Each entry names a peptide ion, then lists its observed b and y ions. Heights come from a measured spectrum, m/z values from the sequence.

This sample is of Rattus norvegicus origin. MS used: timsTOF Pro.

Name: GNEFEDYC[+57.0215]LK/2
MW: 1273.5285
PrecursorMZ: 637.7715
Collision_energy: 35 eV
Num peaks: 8
260.197 78 y2
301.114 56 b3
420.228 42 y3
583.291 74 y4
698.318 44 y5
827.360 57 y6
974.429 100 y7
1103.471 75 y8

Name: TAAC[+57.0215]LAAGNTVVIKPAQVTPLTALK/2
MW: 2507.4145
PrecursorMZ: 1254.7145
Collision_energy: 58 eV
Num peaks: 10
331.234 43 y3
432.282 100 y4
517.244 51 b5
588.281 95 b6
642.419 21 y6
1030.499 56 b11
1129.567 43 b12
1138.683 28 y11
1266.778 61 y12
1379.862 34 y13

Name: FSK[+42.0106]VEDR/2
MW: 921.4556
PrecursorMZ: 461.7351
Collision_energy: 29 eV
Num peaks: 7
235.108 67 b2
290.146 88 y2
405.213 100 b3
419.188 62 y3
518.257 76 y4
688.362 46 y5
775.394 53 y6

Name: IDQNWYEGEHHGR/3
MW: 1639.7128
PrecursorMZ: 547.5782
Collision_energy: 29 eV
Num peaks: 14
369.199 48 y3
411.186 100 y7++
492.718 24 y8++
506.258 34 y4
585.757 67 y9++
642.779 91 y10++
657.299 64 b5
692.322 41 y6
705.297 86 b11++
706.808 78 y11++
764.322 20 y12++
820.362 52 b6
984.428 51 y8
1527.636 10 y12

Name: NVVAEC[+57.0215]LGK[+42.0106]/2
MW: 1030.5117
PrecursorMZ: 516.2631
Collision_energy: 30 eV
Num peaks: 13
189.123 94 y1
214.119 88 b2
246.145 56 y2
313.187 85 b3
359.229 68 y3
384.224 44 b4
513.267 69 b5
519.260 86 y4
648.302 49 y5
673.297 28 b6
719.339 97 y6
786.381 45 b7
818.408 100 y7